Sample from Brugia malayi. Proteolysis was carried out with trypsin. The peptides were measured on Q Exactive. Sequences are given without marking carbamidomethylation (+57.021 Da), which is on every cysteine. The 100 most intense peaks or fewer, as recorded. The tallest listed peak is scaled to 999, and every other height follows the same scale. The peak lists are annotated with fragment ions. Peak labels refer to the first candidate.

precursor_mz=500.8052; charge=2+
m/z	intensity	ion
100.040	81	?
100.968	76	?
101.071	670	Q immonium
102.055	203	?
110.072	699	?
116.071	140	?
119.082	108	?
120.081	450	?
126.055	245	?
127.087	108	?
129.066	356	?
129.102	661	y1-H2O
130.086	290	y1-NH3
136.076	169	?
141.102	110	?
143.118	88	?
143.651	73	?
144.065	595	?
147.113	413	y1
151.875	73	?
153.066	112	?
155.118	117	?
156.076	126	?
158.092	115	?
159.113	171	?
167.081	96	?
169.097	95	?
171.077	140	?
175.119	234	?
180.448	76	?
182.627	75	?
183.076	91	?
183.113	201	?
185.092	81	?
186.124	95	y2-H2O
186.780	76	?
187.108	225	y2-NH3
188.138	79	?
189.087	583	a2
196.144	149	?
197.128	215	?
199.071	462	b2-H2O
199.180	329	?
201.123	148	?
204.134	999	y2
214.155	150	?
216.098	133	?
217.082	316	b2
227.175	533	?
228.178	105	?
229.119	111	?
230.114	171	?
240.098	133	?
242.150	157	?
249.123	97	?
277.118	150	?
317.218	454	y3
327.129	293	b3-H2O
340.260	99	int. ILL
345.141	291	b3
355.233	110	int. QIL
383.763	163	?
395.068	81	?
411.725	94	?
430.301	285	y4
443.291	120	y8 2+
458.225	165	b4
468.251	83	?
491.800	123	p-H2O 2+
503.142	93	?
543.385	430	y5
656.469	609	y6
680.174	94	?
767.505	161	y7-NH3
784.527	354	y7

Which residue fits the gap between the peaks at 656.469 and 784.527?
Measured gap 128.058 versus residue mass 128.059: a match to glutamine (Q).

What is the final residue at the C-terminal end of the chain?
It is lysine (K).

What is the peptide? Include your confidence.
DTQILLIGK, probability 0.99

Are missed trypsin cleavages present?
No missed cleavages.

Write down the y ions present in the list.
y1, y2, y3, y4, y5, y6, y7 and y8.

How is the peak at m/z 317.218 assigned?
The ion observed at m/z 317.218 is y3. It represents the last 3 residues (IGK), charge 1+.

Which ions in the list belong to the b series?
b2, b3 and b4.